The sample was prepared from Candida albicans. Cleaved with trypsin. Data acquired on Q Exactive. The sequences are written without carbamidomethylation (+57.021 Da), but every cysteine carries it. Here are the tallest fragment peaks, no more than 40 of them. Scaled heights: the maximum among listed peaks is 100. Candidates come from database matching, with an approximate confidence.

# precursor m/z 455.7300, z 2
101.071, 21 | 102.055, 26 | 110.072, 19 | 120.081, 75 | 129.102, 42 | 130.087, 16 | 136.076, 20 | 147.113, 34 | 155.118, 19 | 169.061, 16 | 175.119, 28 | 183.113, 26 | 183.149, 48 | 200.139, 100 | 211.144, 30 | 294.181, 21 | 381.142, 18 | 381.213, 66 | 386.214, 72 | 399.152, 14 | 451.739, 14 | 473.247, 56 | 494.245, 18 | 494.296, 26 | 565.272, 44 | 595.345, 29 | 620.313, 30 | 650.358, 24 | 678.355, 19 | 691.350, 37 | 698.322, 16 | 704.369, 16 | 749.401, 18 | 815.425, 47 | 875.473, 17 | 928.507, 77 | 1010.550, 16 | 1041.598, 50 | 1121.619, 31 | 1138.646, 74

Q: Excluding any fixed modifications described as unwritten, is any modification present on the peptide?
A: The answer is no.

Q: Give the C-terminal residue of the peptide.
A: Lysine [K].

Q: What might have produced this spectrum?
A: {"EGETLSFK": 0.99}

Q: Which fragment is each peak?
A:
m/z 120.081: imm(F)
m/z 381.213: y3
m/z 129.102: y1-H2O
m/z 147.113: y1
m/z 595.345: y5
m/z 494.296: y4
m/z 102.055: a1
m/z 294.181: y2
m/z 169.061: b2-H2O
m/z 130.087: y1-NH3
m/z 399.152: b4-H2O
Likely also present: NLPLLNNHFRK (3+), giving y6 815.425, y7 928.507, y8 1041.598, y9 1138.646